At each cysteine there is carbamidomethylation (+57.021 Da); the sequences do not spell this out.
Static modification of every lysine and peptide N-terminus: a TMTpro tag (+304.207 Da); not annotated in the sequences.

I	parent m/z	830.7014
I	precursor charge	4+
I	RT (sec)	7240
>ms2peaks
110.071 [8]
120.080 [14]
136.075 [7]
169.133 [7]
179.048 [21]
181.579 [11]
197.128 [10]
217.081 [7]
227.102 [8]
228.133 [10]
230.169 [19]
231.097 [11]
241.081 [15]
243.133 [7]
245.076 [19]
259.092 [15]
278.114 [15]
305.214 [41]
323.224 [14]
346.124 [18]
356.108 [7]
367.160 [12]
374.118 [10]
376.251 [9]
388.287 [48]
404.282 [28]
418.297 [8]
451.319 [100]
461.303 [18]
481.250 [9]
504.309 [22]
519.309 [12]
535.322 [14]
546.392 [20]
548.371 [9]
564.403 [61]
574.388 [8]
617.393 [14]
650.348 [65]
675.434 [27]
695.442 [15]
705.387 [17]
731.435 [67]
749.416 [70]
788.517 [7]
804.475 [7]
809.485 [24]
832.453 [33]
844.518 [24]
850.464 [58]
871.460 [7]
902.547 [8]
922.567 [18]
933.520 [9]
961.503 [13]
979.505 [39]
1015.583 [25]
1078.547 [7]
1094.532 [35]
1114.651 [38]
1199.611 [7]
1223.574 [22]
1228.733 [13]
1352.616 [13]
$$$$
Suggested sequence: VMDVTEDEEEEIKLEINMLK
Confidence in the match: 99%
Modifications: only the fixed ones
Molecular formula: C126[13C]21H246N26[15N]6O48S2
Precursor error: +0.1 ppm
Matched intensity: 62%
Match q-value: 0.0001
Measured neutral mass: 3318.776 Da
What each peak is: 217.081 (internal ED-CO), 228.133 (internal IN), 231.097 (internal TE), 241.081 (internal EE-H2O), 243.133 (internal EI), 245.076 (internal ED), 259.092 (internal EE), 305.214 (tag ion), 346.124 (internal TED), 356.108 (internal EDE-H2O), 374.118 (internal EDE), 404.282 (b1), 451.319 (y1), 535.322 (b2), 546.392 (y2-H2O), 564.403 (y2), 650.348 (b3), 675.434 (internal EIK), 695.442 (y3), 749.416 (b4), 788.517 (internal EIKL), 804.475 (internal EEIK), 809.485 (y4), 832.453 (b5-H2O), 850.464 (b5), 922.567 (y5), 961.503 (b6-H2O), 979.505 (b6), 1078.547 (b13++), 1094.532 (b7), 1199.611 (b15++), 1223.574 (b8), 1352.616 (b9)

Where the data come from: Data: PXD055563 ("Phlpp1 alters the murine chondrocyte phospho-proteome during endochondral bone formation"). Species of origin: Mus musculus. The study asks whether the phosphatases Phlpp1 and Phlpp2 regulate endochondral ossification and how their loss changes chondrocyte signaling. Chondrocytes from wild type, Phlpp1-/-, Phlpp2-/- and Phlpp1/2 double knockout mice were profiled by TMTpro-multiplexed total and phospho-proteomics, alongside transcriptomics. Sample details: material: chondrocytes; extract: total protein (unenriched); fraction: 11. Cleavage enzyme: trypsin. Spectrometer: Orbitrap Fusion Lumos.